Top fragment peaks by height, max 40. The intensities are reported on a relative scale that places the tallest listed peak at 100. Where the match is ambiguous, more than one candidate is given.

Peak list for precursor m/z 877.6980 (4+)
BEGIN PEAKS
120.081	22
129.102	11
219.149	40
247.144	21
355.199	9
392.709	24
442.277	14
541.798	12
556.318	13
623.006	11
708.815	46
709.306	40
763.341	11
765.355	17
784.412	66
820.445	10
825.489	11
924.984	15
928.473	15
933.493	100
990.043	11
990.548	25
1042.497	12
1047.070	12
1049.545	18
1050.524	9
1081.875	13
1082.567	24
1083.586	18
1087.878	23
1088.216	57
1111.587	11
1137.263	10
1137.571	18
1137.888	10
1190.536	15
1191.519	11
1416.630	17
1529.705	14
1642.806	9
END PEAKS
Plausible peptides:
1. VFDGMGRPTDGGPEIIPEKKLDINGSPMNPVAR	90%
Mods: none | Molecular formula: C152H247N43O48S2 | Monoisotopic mass: 3506.7650 Da | Intensity explained: 76% | Organism: Eubacterium maltosivorans | Measured neutral mass: 3506.763 Da
What each peak is: y4 at 442.277, y5 at 556.318, y7 at 784.412, y7^2+ at 392.709, y9 at 928.473, y10 at 1042.497, y15^2+ at 820.445, y17^2+ at 933.493, y18^2+ at 990.043, y30^3+ at 1049.545, y31^3+ at 1087.878, b2 at 247.144, b7 at 763.341, b12 at 1190.536, b14 at 1416.630, b14^2+ at 708.815, b15 at 1529.705, b15^2+ at 765.355, b16 at 1642.806, b31^3+ at 1088.216, y11-H2O at 1137.571, y17-NH3^2+ at 924.984, a2 at 219.149, int PEK at 355.199, imm(F) at 120.081, y18^2+ iso1 at 990.548

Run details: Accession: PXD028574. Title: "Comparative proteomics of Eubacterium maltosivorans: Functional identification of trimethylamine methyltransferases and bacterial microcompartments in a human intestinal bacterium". The sample was sourced from Eubacterium maltosivorans. Recorded for this sample: material: cells; medium: basal medium with 2.5 g/L peptone and 2.5 g/L yeast extract; treatment: carnitine; dose: 20 mM; time: late exponential phase. For digestion, trypsin was used. Spectra from Orbitrap Exploris 480, fragmentation method HCD.